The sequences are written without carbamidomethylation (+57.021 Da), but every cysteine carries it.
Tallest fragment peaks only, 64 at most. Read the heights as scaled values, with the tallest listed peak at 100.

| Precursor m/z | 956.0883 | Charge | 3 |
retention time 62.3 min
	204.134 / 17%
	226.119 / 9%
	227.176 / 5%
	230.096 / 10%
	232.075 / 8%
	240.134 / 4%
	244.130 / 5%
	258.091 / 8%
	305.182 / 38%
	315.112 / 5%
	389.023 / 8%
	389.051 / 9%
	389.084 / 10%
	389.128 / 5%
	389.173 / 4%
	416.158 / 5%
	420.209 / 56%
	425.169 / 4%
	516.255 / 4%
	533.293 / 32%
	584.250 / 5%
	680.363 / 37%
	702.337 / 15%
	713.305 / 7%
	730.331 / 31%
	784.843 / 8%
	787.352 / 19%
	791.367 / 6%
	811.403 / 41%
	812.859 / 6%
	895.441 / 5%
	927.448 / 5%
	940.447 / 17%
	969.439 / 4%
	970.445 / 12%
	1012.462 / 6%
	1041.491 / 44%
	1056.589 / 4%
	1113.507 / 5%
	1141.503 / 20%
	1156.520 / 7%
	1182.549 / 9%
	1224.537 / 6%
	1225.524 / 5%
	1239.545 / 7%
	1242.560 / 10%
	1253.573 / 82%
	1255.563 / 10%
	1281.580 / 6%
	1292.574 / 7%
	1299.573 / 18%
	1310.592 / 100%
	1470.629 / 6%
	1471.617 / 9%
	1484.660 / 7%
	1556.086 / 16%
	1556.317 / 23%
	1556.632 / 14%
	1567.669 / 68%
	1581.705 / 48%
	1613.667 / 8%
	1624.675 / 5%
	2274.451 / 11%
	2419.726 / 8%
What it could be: {"KDNWWGPAGETGPCGPDTEMFIDTGK": "confident, 99%"}
Calculated mass: 2865.2374 Da | Mass error: +2.0 ppm | Share of listed intensity explained: 72% | Cleavages seen: 19 of 25 | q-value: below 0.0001 | Order not shown by the fragments: K1-D2, N3-W5, P7-G9, G25-K26
Fragment matches: 204.13: y2+ | 226.12: b2-H2O+ | 230.10: internal PC-CO | 244.13: b2+ | 258.09: internal PC | 305.18: y3+ | 315.11: internal GPC | 416.16: internal DNW | 420.21: y4+ | 533.29: y5+ | 680.36: y6+ | 702.34: a5+ | 713.31: b5-NH3+ | 730.33: b5+ | 787.35: b6+ | 811.40: y7+ | 812.86: y15++ | 940.45: y8+ | 1012.46: b9+ | 1041.49: y9+ | 1113.51: a10+ | 1141.50: b10+ | 1156.52: y10+ | 1224.54: b11-H2O+ | 1225.52: b11-NH3+ | 1242.56: b11+ | 1253.57: y11+ | 1292.57: y12-H2O+ | 1299.57: b12+ | 1310.59: y12+ | 1470.63: y13+ | 1567.67: y14+ | 1613.67: b15+

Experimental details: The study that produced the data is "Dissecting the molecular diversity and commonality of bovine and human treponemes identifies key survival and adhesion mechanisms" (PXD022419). The sample: organism: Treponema phagedenis; material: cell pellet. Proteolytic enzyme: trypsin. Mass spectrometer used: Q Exactive.